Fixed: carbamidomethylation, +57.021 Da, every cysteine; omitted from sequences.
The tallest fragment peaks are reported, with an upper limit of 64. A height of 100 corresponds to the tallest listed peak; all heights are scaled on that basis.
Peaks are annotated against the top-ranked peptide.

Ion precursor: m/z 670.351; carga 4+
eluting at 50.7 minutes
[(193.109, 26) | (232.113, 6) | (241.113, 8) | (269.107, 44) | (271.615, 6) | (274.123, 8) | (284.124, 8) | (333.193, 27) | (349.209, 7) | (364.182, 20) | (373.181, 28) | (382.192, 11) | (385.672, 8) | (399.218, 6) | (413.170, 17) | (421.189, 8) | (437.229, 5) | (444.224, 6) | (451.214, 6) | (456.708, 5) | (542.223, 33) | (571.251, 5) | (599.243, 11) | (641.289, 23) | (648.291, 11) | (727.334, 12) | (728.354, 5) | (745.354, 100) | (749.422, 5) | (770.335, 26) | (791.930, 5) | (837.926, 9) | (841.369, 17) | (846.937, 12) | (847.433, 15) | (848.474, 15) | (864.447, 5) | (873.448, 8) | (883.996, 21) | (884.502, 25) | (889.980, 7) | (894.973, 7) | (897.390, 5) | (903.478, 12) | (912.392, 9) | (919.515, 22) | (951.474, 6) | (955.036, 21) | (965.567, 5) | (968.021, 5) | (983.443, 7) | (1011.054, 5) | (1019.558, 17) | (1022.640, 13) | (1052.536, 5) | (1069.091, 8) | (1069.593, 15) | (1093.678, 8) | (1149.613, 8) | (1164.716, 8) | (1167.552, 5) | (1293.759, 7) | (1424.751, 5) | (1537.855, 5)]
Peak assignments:
mz,ion
333.19,y(2)
745.35,y(6)
373.18,y(6)(2+)
873.45,y(7)
437.23,y(7)(2+)
791.93,y(13)(2+)
848.47,y(14)(2+)
884.00,y(15)(2+)
919.52,y(16)(2+)
955.04,y(17)(2+)
1019.56,y(18)(2+)
1069.09,y(19)(2+)
269.11,b(2)
382.19,b(3)
542.22,b(4)
271.62,b(4)(2+)
641.29,b(5)
770.34,b(6)
385.67,b(6)(2+)
841.37,b(7)
421.19,b(7)(2+)
456.71,b(8)(2+)
983.44,b(9)
846.94,b(15)(2+)
903.48,b(16)(2+)
444.22,y(3)-H2O
364.18,b(3)-H2O
837.93,b(15)-H2O(2+)
241.11,a(2)
274.12,LC internal
284.12,PGE internal
413.17,PGEE internal
847.43,b(15)(2+) isotope
884.50,y(15)(2+) isotope
1069.59,y(19)(2+) isotope
Potential peptides:
- HMLCVEAAAIERPITLKPGEEWK (secure, 99%)
Modifications: only the fixed ones
Elemental formula: C119H192N32O34S2
Explained intensity: 74%
Bonds covered: 13 of 22
From protein: glucose-6-phosphate 1-epimerase (At5g57330, A0A178UC08)
Residues: 266-288
Order taken from the database: H1-M2, E11-T15, P18-E21, W22-K23

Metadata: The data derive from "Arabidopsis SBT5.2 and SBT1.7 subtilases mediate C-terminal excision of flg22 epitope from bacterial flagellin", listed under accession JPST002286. Recorded for this sample: organism: Arabidopsis thaliana; strain: Columbia; material: submerged culture medium; genotype: wild type; medium: B5 liquid medium with 1% sucrose; extract: Lys-C/trypsin digest. Proteins were digested with trypsin. How were the spectra acquired? On Q Exactive, using HCD.